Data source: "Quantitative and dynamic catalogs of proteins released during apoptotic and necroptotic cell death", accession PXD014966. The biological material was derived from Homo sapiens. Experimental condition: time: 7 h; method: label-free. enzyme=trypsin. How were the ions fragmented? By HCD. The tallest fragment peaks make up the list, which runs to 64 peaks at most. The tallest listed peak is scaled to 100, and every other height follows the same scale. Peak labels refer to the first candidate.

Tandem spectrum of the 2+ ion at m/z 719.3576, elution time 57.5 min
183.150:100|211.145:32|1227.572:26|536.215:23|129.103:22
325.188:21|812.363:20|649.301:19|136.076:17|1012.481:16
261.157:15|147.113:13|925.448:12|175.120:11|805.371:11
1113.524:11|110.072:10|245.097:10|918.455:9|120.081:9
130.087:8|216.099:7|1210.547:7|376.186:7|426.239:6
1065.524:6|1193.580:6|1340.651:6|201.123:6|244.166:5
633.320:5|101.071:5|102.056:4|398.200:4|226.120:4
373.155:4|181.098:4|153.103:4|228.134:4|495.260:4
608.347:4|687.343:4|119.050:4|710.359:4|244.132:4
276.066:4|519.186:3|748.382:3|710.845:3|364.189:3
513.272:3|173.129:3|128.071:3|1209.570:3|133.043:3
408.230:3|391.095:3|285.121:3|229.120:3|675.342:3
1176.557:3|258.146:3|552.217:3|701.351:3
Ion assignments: 183.150 -> a2+, 211.145 -> b2+, 1227.572 -> y10+, 536.215 -> y4+, 129.103 -> y1-H2O+, 325.188 -> b3+, 812.363 -> y6+, 649.301 -> y5+, 136.076 -> immonium Y, 1012.481 -> y8+, 261.157 -> y2+, 147.113 -> y1+, 925.448 -> y7+, 1113.524 -> y9+, 130.087 -> y1-NH3+, 216.099 -> internal NT, 1210.547 -> y10-NH3+, 376.186 -> y3+, 426.239 -> b4+, 1340.651 -> y11+, 201.123 -> internal SL, 228.134 -> internal IN, 495.260 -> b5-H2O+, 608.347 -> b6-H2O+, 710.359 -> parent-H2O++, 244.132 -> y2-NH3+, 276.066 -> internal C(+57.02)D, 519.186 -> y4-NH3+, 710.845 -> parent-NH3++, 364.189 -> internal SLY, 513.272 -> b5+, 173.129 -> internal SL-CO, 1209.570 -> y10-H2O+, 133.043 -> immonium C(cam), 408.230 -> b4-H2O+, 552.217 -> internal YLC(+57.02)D
Match: PINTSLYLC(+57.02)DNK (prob. 99%)
Modified residues: carbamidomethylation on C9; Molecular formula: C62H100N16O21S; Theoretical neutral mass: 1436.6970 Da; Mass error: +2.6 ppm; Residues whose order the peaks leave open: none